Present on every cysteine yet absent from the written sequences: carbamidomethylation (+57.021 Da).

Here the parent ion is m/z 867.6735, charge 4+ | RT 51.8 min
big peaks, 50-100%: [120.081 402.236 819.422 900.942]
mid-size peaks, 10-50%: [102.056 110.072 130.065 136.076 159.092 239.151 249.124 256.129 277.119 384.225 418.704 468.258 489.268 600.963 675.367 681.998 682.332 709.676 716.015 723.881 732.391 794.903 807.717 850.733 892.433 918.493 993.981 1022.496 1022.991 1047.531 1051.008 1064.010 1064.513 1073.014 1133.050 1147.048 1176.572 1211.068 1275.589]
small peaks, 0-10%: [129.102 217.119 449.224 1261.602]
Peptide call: VRPDSSGHGNTRPINPDWGTFEEVSGSVSPGTK, very likely
PTMs: none; Theoretical neutral mass: 3466.6502 Da; Mass error: +4.2 ppm; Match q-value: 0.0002
Fragment assignments: 402.236 = y4; 489.268 = y5 +S; 675.367 = y7 +SV; 732.391 = y8 +G; 819.422 = y9 +S; 918.493 = y10 +V; 1047.531 = y11 +E; 1176.572 = y12 +E; 468.258 = b4; 418.704 = b8(2+); 794.903 = b15(2+); 900.942 = b17(2+) +PD; 600.963 = b17(3+); 993.981 = b18(2+) +W; 1022.496 = b19(2+) +G; 681.998 = b19(3+); 1073.014 = b20(2+) +T; 1211.068 = b22(2+) +FE; 807.717 = b22(3+); 1275.589 = b23(2+) +E; 850.733 = b23(3+); 129.102 = y1-18; 384.225 = y4-18; 239.151 = b2-17; 892.433 = b17-17(2+); 1064.010 = b20-18(2+); 1064.513 = b20-17(2+); 249.124 = internal TF; 256.129 = internal PGT; 277.119 = internal FE; 102.056 = immonium E; 110.072 = immonium H; 120.081 = immonium F; 159.092 = immonium W; 682.332 = b19(3+) iso1; 1022.991 = b19(2+) iso1

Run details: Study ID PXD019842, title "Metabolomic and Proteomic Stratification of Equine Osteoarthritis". The sample analysed here came from Equus caballus. Recorded for this sample: material: synovial fluid; extract: ProteoMiner depleted. Digestion enzyme: trypsin. The data come from Q Exactive.